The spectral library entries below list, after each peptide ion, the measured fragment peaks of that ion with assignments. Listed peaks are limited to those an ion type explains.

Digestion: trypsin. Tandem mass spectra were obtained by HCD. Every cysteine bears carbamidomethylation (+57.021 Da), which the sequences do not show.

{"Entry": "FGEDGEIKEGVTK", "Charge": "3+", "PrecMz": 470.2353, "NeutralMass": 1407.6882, "x": [120.081,129.102,130.086,147.113,159.076,177.102,187.071,205.097,230.150,242.186,248.160,302.098,387.737,404.249,414.232,480.771,515.283,533.293,538.284,593.804,602.806,622.311,631.316,643.372,661.387,774.472,903.514,960.535,1075.561], "int": [100,15,8,15,7,7,10,9,2,2,10,7,3,4,2,11,3,7,14,6,6,4,37,1,11,8,2,4,6], "annotation": ["immonium F","y1-H2O+","y1-NH3+","y1+","internal GE-CO","a2+","internal GE","b2+","y2-H2O+","internal IK","y2+","internal GED","y7++","y4+","internal KEGV","y9++","y5-H2O+","y5+","y10++","y11-H2O++","y11++","y12-H2O++","y12++","y6-H2O+","y6+","y7+","y8+","y9+","y10+"]}
Confidence: secure, 99%

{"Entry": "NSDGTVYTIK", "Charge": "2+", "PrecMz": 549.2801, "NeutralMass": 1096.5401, "x": [129.102,136.075,147.113,174.088,184.071,185.055,202.082,258.146,260.196,299.099,361.244,524.306,623.381,724.423,781.447,896.472,983.500], "int": [28,100,47,60,8,11,65,7,10,7,32,42,45,21,67,73,14], "annotation": ["y1-H2O+","immonium Y","y1+","a2+","b2-H2O+","b2-NH3+","b2+","internal GTV","y2+","b3-H2O+","y3+","y4+","y5+","y6+","y7+","y8+","y9+"]}
Confidence: secure, 99%

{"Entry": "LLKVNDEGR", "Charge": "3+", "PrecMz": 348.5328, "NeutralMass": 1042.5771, "x": [158.092,175.119,199.180,215.114,227.174,228.172,232.140,242.186,341.254,343.172,361.182,400.204,400.698,409.211,454.336,456.745,457.239,458.196,465.753,476.210,573.224,590.252,672.294,689.321,800.391,817.416], "int": [2,7,17,3,1,2,22,15,8,5,24,1,10,50,2,1,8,2,32,11,5,41,5,100,1,4], "annotation": ["y1-NH3+","y1+","a2+","y2-NH3+","b2+","internal KV","y2+","internal LK","internal LKV","y3-H2O+","y3+","y7-H2O++","y7-NH3++","y7++","b4+","y8-H2O++","y8-NH3++","y4-H2O+","y8++","y4+","y5-NH3+","y5+","y6-NH3+","y6+","y7-NH3+","y7+"]}
Confidence: secure, 99%

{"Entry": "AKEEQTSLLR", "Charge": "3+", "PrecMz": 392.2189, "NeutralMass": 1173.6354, "x": [158.092,175.119,183.111,200.139,201.147,271.176,288.203,311.170,329.182,386.214,401.287,430.230,440.215,458.220,488.318,571.360,586.284,589.366], "int": [5,68,4,18,6,20,85,5,13,5,71,7,7,6,100,5,8,38], "annotation": ["y1-NH3+","y1+","b2-NH3+","b2+","y3++","y2-NH3+","y2+","b3-H2O+","b3+","p-H2O+++","y3+","a4+","b4-H2O+","b4+","y4+","y5-H2O+","b5+","y5+"]}
Confidence: secure, 99%